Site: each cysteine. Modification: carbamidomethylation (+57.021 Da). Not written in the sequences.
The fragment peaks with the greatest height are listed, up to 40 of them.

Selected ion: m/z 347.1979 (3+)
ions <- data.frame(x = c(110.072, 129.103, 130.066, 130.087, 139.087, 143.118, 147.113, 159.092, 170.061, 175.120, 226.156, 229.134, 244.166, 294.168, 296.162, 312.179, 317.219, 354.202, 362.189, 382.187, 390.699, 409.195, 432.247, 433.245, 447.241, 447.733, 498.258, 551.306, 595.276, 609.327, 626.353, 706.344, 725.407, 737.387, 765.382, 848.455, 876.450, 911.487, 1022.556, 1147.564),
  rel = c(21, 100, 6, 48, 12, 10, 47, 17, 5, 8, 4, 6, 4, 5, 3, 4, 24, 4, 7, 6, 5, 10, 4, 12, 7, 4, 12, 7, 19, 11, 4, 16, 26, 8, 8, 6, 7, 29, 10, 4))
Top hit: KWHRN(deam)GIK
Estimated confidence: very strong
Lower-ranked matches: none in contention
PTMs: deamidation on N5
Calculated monoisotopic mass: 1038.5723 Da
Error: -0.4 ppm
Intensity explained: 74%
Cleavages seen: 6 of 7
Observed mass: 1038.572 Da
Order not shown by the fragments: H3-R4
Assignments:
147.113,y_1
317.219,y_3
432.247,y_4
725.407,y_6
911.487,y_7
362.189,b_5^2
390.699,b_6^2
447.241,b_7^2
129.103,y_1-H2O
130.087,y_1-NH3
447.733,y_7-NH3^2
296.162,b_4-NH3^2
706.344,b_5-NH3
382.187,b_6-NH3^2
876.450,b_7-NH3
294.168,int(HR)
409.195,int(HRN(deam))
595.276,int(WHRN(deam))
110.072,H immonium
159.092,W immonium

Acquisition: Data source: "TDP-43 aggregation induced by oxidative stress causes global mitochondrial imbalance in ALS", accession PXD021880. Species: Mus musculus. The digestion used trypsin. Acquisition was done on Q Exactive HF. Fragment m/z values are singly charged equivalents where a charge could be assigned, and as recorded otherwise.